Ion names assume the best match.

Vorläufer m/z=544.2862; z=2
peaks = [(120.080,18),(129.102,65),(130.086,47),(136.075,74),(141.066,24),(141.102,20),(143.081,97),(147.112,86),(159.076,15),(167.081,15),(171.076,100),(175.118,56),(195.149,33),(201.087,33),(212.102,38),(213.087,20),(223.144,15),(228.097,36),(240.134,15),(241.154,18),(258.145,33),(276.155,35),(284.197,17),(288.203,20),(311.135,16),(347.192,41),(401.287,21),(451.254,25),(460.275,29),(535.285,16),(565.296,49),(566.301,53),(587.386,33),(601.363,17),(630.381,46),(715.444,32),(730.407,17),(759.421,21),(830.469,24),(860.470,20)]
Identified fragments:
b2: 171.08
a2: 143.08
y1: 147.11
y1-H2O: 129.10
y1-NH3: 130.09
y6: 630.38
y3: 347.19
b3: 228.10
y2: 276.16
y2-H2O: 258.15
internal AE: 201.09
y4: 460.28
internal GT-H2O: 141.07
y7: 759.42
y8: 860.47
internal GLL: 284.20
b4-H2O: 311.14
internal GT: 159.08
Plausible peptides:
  (+26.02)-SGGTEGLLAEK 0.85
Modified residues: an acetaldehyde adduct on the N-terminus
Precursor error: +2.0 ppm
Intensity explained: 55%
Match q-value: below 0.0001
Protein: Signal recognition particle subunit SRP68 (SRP68, Q9UHB9)
Position in protein: 267-277
Organism: Homo sapiens
Order not shown by the fragments: S1-G2, G6-L7

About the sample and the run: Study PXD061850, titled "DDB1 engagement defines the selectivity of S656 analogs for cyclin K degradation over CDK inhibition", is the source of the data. Taxon: Homo sapiens. OCI-AML5 cells treated with DMSO or 8 µM S656 for 5 h, lysed in Triton X-100 buffer, trypsin digested; Q Exactive HF with FAIMS stepping six compensation voltages, m/z 540-661 window; PEAKS X Pro and DEP analysis. Recorded for this sample: strain: OCI-AML5; material: cells. The protease used was trypsin. Tandem mass spectra were obtained on Q Exactive HF by means of HCD fragmentation.